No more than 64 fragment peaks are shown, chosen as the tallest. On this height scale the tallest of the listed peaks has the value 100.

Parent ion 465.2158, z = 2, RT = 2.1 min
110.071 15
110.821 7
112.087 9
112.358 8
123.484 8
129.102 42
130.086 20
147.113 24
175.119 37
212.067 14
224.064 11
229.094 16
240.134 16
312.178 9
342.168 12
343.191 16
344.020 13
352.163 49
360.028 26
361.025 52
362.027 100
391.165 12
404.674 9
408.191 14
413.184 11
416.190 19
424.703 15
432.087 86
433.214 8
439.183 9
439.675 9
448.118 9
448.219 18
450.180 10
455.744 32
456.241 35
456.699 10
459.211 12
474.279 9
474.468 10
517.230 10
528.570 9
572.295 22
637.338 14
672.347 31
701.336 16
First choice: NNELM[+15.9949]HR [very strong]
Calculated monoisotopic mass: 928.4185 Da | Mass error: -1.6 ppm | Backbone bonds with an ion: 6 of 6 | Measured neutral mass: 928.417 Da
Peak labels: H immonium 110.07, R-NH3 immonium 112.09, y_1 175.12, b_2-NH3 212.07, b_2 229.09, y_2 312.18, y_5-H2O^2 342.17, y_6^2 408.19, precursor-CH4SO^2 433.21, precursor-NH3^2 456.70, y_3 459.21, y_4 572.30, y_5-CH4SO 637.34, y_5 701.34

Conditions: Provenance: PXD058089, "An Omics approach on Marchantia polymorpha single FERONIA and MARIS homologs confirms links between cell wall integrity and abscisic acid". Sample from Marchantia polymorpha. Experimental condition: run type: fraction series; material: thallus with rhizoids; pooled conditions: Tak-1, Tak-2, Mpfer-1, Mpmri-1; extract: strong cation exchange fractionation; fraction: SCX fraction 7. The digesting enzyme was trypsin. Peptides were fragmented with HCD and the spectra were recorded on Q Exactive Plus.